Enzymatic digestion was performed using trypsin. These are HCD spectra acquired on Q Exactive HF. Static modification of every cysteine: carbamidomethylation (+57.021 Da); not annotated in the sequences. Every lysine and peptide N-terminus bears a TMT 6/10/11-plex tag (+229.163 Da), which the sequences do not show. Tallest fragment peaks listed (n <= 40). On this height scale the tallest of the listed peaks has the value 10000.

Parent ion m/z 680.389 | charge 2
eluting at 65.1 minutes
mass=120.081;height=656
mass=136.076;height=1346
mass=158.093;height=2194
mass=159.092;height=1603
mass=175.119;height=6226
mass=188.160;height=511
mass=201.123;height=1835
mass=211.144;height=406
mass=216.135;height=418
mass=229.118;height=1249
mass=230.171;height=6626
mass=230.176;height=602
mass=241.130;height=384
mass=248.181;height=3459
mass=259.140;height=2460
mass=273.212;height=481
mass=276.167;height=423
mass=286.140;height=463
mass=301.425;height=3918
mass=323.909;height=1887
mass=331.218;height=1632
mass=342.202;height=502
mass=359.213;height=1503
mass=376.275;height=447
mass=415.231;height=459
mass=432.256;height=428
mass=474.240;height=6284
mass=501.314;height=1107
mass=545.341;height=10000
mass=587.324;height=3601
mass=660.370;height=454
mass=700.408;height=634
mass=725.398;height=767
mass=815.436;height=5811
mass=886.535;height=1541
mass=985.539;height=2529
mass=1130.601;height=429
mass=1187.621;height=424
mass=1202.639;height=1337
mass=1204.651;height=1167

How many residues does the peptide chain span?
The peptide has 10 residues.

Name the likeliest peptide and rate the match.
EDLIDLGVTR, confident

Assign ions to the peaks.
158.093 (y1-NH3), 175.119 (y1), 201.123 (int VT), 229.118 (int DL), 230.171 (whole tag), 259.140 (y2-NH3), 276.167 (y2), 286.140 (int DLG), 331.218 (a1), 342.202 (int DLI), 359.213 (b1), 415.231 (y4-NH3), 432.256 (y4), 474.240 (b2), 545.341 (y5), 587.324 (b3), 660.370 (y6), 700.408 (b4), 815.436 (b5), 886.535 (y8), 985.539 (b7)

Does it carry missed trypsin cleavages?
None were missed.

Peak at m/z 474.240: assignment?
The peak at m/z 474.240 is assigned to b2, which represents the first 2 residues (ED), charge 1+.

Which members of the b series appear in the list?
b1, b2, b3, b4, b5 and b7.

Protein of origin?
SH3 and multiple ankyrin repeat domains protein 2 (Shank2, Q80Z38), residues 1450 to 1459.